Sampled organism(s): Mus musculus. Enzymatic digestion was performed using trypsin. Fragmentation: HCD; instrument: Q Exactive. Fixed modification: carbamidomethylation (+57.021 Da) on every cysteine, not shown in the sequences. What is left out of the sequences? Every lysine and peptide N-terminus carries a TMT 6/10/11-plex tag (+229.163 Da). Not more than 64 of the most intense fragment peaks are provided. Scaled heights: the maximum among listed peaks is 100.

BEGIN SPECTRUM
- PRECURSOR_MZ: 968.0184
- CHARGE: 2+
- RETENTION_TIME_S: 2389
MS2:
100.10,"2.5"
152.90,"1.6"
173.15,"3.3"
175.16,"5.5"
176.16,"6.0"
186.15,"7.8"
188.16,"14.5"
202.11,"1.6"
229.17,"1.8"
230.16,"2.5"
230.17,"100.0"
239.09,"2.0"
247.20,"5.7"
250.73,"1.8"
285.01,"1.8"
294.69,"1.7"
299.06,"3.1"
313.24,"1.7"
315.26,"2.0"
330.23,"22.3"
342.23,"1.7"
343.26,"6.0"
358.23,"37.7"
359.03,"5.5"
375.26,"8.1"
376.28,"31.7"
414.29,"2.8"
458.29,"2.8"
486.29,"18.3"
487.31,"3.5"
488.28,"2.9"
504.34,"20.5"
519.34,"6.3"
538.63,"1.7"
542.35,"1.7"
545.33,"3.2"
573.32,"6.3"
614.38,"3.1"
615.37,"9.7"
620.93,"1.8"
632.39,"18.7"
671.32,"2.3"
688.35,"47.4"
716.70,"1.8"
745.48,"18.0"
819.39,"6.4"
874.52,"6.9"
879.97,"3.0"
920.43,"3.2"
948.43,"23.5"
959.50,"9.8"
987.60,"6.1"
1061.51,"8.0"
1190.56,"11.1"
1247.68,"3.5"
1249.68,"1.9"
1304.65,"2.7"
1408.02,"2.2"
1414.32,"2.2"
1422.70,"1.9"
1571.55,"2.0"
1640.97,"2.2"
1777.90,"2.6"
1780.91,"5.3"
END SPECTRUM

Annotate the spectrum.
intact tag 230.17
a1 330.23
b1 358.23
y1 376.28
a2 458.29
b2 486.29
y2-NH3 487.31
y2 504.34
a3 545.33
b3 573.32
y3-H2O 614.38
y3-NH3 615.37
y3 632.39
b4-NH3 671.32
b4 688.35
y4 745.48
b5 819.39
y5 874.52
a6 920.43
b6 948.43
parent-NH3²⁺ 959.50
y6 987.60
b7 1061.51
b8 1190.56
y8 1247.68

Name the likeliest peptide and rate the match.
QQSDMELEIQQK
Estimated confidence: 99%
Other contenders: none found

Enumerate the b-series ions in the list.
b1, b2, b3, b4, b5, b6, b7 and b8.

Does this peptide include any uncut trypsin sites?
Missed sites: 0.

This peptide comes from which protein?
Isoleucine--tRNA ligase, mitochondrial (Iars2, Q8BIJ6), residues 79 to 90.

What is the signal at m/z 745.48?
The m/z 745.48 peak is y4, meaning the last 4 residues (IQQK), charge 1+.